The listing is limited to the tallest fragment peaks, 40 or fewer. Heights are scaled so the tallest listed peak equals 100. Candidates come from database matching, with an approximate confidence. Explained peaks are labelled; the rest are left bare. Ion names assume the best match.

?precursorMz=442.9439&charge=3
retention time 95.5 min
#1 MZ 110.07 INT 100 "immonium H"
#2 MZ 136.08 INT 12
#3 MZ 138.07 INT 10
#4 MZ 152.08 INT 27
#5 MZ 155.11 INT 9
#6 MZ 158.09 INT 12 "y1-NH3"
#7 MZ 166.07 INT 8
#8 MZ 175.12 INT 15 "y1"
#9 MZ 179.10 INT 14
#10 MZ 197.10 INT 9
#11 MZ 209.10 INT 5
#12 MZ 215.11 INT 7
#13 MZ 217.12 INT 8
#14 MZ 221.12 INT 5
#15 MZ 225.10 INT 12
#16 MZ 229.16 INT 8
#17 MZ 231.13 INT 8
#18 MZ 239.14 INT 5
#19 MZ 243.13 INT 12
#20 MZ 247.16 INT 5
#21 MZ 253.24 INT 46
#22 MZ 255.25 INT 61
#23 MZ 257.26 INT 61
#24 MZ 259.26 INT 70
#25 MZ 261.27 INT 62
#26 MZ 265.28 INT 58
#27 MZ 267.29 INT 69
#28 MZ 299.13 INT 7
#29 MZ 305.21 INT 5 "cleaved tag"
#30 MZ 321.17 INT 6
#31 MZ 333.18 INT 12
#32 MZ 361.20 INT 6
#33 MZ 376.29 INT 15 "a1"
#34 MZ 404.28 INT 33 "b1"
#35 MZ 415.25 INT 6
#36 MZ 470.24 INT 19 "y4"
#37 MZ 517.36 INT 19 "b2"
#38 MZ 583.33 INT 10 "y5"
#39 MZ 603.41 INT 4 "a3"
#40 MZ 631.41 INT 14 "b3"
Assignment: [+304.2071]-VLNIISHAR (high)
PTMs: a TMTpro tag on the N-terminus
Formula: C53[13C]7H104N16[15N]2O15
Calculated mass: 1325.8104 Da
Intensity explained: 28%
Bond coverage: 6 of 8
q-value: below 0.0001
Measured neutral mass: 1325.810 Da
Order not fixed by the main ion series: S6-A8

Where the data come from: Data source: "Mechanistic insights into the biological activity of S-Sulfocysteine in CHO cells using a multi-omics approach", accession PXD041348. The sample analysed here came from Cricetulus griseus. The sample: run type: fraction series; strain: CHO-K1 GS; material: cells; extract: tryptic peptides, high pH reversed-phase fraction; fraction: fraction 4. Proteins were subjected to digestion with trypsin. These spectra were measured on timsTOF Pro.